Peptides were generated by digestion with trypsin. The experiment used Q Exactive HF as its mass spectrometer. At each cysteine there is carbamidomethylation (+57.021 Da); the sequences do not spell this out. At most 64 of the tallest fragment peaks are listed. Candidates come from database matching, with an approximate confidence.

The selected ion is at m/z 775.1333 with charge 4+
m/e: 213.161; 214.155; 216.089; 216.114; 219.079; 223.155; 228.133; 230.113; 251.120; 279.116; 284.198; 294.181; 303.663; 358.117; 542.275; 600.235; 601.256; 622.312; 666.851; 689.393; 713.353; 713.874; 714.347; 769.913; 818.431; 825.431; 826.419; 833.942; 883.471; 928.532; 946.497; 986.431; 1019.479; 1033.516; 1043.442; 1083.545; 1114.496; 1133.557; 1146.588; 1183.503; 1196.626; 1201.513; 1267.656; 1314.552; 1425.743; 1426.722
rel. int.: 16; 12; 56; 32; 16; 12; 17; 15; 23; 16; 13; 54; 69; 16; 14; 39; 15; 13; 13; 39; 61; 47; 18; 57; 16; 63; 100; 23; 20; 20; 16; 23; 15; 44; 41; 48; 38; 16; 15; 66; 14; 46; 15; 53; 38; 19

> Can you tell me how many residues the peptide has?
28 amino acid residues.

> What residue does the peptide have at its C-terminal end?
Lysine, K.

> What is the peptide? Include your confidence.
1. DAFEHILCGASMVQIGTALHQEGPQIFK	almost certain

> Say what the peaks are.
219.079 -> SM internal, 228.133 -> VQ internal, 230.113 -> GTA internal, 294.181 -> y2, 542.275 -> y9++, 600.235 -> b5, 601.256 -> b11++, 689.393 -> y6, 769.913 -> y14++, 818.431 -> y7, 825.431 -> y15-NH3++, 826.419 -> b7, 833.942 -> y15++, 883.471 -> y16++, 946.497 -> y8, 986.431 -> b8, 1043.442 -> b9, 1083.545 -> y9, 1114.496 -> b10, 1183.503 -> b11-H2O, 1196.626 -> y10, 1201.513 -> b11, 1267.656 -> y11, 1314.552 -> b12-H2O, 1425.743 -> y13

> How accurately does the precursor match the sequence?
Computed m/z 775.1363, giving -3.9 ppm error.

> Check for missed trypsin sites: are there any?
None.

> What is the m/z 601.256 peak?
Ion b11++ is the peak at m/z 601.256: the first 11 residues (DAFEHILCGAS), charge 2+.